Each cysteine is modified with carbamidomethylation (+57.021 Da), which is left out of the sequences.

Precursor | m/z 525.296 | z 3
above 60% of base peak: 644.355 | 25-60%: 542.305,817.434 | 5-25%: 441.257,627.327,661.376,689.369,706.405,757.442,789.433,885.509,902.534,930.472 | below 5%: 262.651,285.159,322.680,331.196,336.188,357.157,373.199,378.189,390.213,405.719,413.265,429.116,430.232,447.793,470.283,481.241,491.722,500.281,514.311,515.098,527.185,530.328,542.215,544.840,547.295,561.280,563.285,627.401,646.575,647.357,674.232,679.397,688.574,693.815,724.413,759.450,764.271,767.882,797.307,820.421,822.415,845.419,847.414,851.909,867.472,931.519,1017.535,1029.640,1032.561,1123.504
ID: RVGGATFQIPMQIR [fairly confident]
Mods: none; Molecular formula: C69H116N22O18S; Matched intensity: 64%; Bonds covered: 6 of 13; Protein match: Small ribosomal subunit protein uS7 (rpsG, A5FMY4); Protein positions: 81-94; Taxon: Flavobacterium johnsoniae; Measured neutral mass: 1572.866 Da; Order not fixed by the main ion series: R1-A5, M11-R14
Assigned peaks: 547.295 y4, 644.355 y5, 322.680 y5^2+, 757.442 y6, 885.509 y7, 1032.561 y8, 441.257 b5, 542.305 b6, 689.369 b7, 817.434 b8, 627.327 y5-NH3, 262.651 b6-H2O^2+, 336.188 b7-H2O^2+, 413.265 a5, 514.311 a6, 661.376 a7, 789.433 a8, 357.157 internal-PMQ

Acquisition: Origin (species): Flavobacterium johnsoniae. Proteins were digested with trypsin. What were the spectra measured on? timsTOF Pro.